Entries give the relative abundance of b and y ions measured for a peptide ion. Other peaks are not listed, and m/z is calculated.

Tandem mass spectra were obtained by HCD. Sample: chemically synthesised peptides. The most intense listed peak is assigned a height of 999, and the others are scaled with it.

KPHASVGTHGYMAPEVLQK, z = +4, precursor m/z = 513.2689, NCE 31
1337.6420:13 b13|1135.5817:8 y10|1135.5643:8 b11|972.5010:12 b10|831.9065:19 b16^2+|808.9087:29 y15^2+|784.4564:65 y7|782.3723:134 b15^2+|
778.4206:26 b8|765.3927:16 y14^2+|715.8585:30 y13^2+|713.4192:627 y6|669.3246:481 b13^2+|635.3210:117 b18^3+|633.8060:519 b12^2+|620.3515:18 b6|
616.3665:379 y5|608.9736:56 y17^3+|568.2944:999 y10^2+|568.2858:999 b11^2+|487.3239:284 y4|486.7541:613 b10^2+|458.2434:85 b9^2+|434.2510:58 b4|
422.8731:13 b12^3+|388.2554:261 y3|379.1930:352 b11^3+|363.2139:38 b3|357.2133:924 y6^2+|324.8385:80 b10^3+|310.6794:34 b6^2+|305.8314:25 b9^3+|
275.1714:285 y2|244.1656:88 y4^2+|226.1550:335 b2|217.6292:11 b4^2+|194.6314:4 y3^2+|147.1128:462 y1

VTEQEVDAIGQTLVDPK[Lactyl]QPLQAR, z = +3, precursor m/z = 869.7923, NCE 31
1598.7908:13 b15|1384.6954:87 b13|1336.7583:79 y11|1254.6506:20 y22^2+|1223.6743:245 y10|1181.6105:34 b21^2+|1139.6055:17 y20^2+|1124.6058:407 y9|
1117.5812:64 b20^2+|1075.5762:35 y19^2+|1042.5051:48 b10|1009.5789:999 y8|985.4836:152 b9|961.5207:9 y17^2+|948.4835:20 b17^2+|872.3996:276 b8|
801.3625:46 b7|719.4066:56 y12^2+|712.4100:199 y6|686.3356:173 b6|587.2672:240 b5|584.3515:653 y5|562.8066:70 y9^2+|505.2931:323 y8^2+|
458.2245:108 b4|374.2146:121 y3|246.1561:136 y2|201.1234:276 b2|175.1190:679 y1

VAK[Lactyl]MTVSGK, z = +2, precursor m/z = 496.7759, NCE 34
893.4761:666 y8|822.4390:674 y7|622.3229:999 y6|603.3171:51 b5|491.2824:550 y5|447.2417:77 y8^2+|411.7231:160 y7^2+|390.2347:254 y4|
371.2289:302 b3|291.1663:594 y3|204.1343:202 y2|171.1128:288 b2|147.1128:303 y1

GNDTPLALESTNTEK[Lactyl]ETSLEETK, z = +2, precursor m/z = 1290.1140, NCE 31
1981.9448:162 y17|1910.9077:363 y16|1797.8236:298 y15|1668.7810:252 y14|1643.7759:69 b15|1581.7490:94 y13|1480.7013:319 y12|1366.6584:527 y11|
1265.6107:203 y10|1261.6033:346 y22^2+|1147.0682:29 y20^2+|1136.5681:305 y9|1096.5444:569 y19^2+|936.4520:88 y8|911.4469:465 b9|899.4155:94 y15^2+|
822.3916:66 b15^2+|807.4094:999 y7|791.3781:249 y13^2+|782.4043:413 b8|706.3618:682 y6|669.3203:394 b7|619.3297:133 y5|598.2831:239 b6|
506.2457:442 y4|485.1991:316 b5|388.1463:867 b4|377.2031:716 y3|287.0986:201 b3|248.1605:552 y2|172.0717:49 b2|147.1128:76 y1

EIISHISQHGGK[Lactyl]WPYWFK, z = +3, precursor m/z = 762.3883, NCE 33
1592.7645:201 y12|1545.7809:93 b13|1377.6738:164 y10|1359.7015:99 b12|1240.6150:368 y9|1183.5935:197 y8|1022.0154:163 y16^2+|965.4734:320 y15^2+|
926.4559:342 y6|921.9573:174 y14^2+|908.4836:124 b8|903.4521:127 b15^2+|853.4279:119 y13^2+|821.9205:84 b14^2+|796.8859:146 y12^2+|773.3940:184 b13^2+|
740.3766:999 y5|693.3930:118 b6|689.3406:195 y10^2+|680.3544:382 b12^2+|643.3239:186 y4|580.3090:87 b5|580.2964:87 b11^2+|480.2605:514 y3|
443.2500:128 b4|294.1812:762 y2|243.1339:733 b2|147.1128:457 y1